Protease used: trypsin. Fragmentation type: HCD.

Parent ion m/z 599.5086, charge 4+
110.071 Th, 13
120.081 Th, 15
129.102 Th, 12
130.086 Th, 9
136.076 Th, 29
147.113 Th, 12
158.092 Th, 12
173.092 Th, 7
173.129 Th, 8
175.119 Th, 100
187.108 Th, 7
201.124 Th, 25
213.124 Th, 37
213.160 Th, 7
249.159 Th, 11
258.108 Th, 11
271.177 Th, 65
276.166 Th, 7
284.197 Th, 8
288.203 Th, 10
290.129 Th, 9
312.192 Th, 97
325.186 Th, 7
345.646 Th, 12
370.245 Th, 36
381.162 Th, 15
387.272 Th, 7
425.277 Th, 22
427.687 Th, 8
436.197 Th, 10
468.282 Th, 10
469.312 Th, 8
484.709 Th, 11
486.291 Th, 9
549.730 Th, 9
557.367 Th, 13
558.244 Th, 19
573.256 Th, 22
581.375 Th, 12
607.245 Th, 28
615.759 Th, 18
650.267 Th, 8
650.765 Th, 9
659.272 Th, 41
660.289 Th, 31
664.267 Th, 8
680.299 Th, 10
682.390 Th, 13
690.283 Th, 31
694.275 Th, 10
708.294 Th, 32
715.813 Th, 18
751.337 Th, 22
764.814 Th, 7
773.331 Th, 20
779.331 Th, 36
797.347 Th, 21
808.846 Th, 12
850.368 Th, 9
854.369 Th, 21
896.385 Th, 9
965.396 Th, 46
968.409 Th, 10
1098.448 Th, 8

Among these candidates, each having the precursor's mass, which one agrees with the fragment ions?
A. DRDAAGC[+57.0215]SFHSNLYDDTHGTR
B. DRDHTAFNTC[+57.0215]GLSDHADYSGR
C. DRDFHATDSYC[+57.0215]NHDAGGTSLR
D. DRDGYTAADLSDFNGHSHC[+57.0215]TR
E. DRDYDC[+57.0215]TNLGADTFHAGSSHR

D fits best.

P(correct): 99%
Ions assigned: Imm-H (110.071), Imm-F (120.081), Imm-Y (136.076), y1-NH3 (158.092), internal-TA (173.092), internal-LS-CO (173.129), y1 (175.119), internal-LS (201.124), internal-AAD (258.108), y2 (276.166), b6-H2O^2+ (345.646), b7-H2O^2+ (381.162), y7^2+ (427.687), y3 (436.197), y8^2+ (484.709), y9-NH3^2+ (549.730), y9^2+ (558.244), y4 (573.256), b5 (607.245), y10^2+ (615.759), y11-H2O^2+ (650.267), y11-NH3^2+ (650.765), y11^2+ (659.272), y5 (660.289), a6 (680.299), b6-H2O (690.283), b6 (708.294), y12^2+ (715.813), a7 (751.337), y13-NH3^2+ (764.814), y13^2+ (773.331), b7 (779.331), y6 (797.347), y14^2+ (808.846), b8 (850.368), y7 (854.369), b9 (965.396), y8 (968.409), y9-NH3 (1098.448)